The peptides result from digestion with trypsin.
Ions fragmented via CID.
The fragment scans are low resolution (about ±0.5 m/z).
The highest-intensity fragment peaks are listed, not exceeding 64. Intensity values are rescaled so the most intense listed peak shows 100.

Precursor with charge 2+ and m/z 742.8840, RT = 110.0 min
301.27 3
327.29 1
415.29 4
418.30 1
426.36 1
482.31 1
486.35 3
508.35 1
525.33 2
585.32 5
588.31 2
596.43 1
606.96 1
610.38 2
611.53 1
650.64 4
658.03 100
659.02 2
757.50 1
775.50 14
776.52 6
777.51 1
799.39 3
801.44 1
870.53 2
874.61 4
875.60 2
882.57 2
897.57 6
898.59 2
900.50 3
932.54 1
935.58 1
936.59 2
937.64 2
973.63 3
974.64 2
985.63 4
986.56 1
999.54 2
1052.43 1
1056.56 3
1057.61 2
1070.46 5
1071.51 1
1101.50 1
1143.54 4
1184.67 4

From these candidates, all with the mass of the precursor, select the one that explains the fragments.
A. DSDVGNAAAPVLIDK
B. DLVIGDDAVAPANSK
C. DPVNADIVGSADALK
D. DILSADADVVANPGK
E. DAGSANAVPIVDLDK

Answer: D, DILSADADVVANPGK. The number of matched b and y ions is 5 for A, 3 for B, 1 for C, 14 for D and 2 for E.

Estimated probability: 99%
Marked peaks: [(1070.46, "b11"), (585.32, "y6"), (1184.67, "b12"), (1143.54, "y12"), (415.29, "y4"), (985.63, "y10"), (486.35, "y5"), (799.39, "y8"), (301.27, "y3"), (900.50, "b9"), (1056.56, "y11"), (999.54, "b10"), (870.53, "y9"), (1057.61, "y11 13C"), (801.44, "b8"), (1071.51, "b11 13C"), (986.56, "y10 13C")]